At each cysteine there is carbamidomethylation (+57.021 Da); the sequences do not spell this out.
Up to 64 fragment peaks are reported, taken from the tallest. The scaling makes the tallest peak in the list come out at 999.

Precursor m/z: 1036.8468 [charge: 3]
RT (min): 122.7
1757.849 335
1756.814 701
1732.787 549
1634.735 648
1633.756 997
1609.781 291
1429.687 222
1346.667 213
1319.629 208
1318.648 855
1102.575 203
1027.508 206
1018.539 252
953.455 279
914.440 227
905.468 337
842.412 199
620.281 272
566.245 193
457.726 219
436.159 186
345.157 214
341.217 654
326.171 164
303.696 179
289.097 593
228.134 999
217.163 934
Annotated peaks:
mz,ion
905.47,y(8)
1018.54,y(9) +I
1318.65,y(12) +GQD
1609.78,y(14) +YQ
1756.81,y(15) +F
345.16,b(3) +ALC
620.28,b(5) +QF
1429.69,y(13)-17
436.16,internal CQF
Leading candidate: ALCQFISYAGQIFYQGQDIASDSIKER
Posterior probability: 60%
Not ruled out: anything else [40%]

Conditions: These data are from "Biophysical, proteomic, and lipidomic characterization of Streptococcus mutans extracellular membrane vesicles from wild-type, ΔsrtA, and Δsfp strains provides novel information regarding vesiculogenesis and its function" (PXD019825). The sample was taken from Streptococcus mutans serotype C. Sample conditions: material: cytoplasmic membrane; medium: Terleckyj defined medium; genotype: sfp deletion. Proteolysis: trypsin. Data were collected on Q Exactive HF.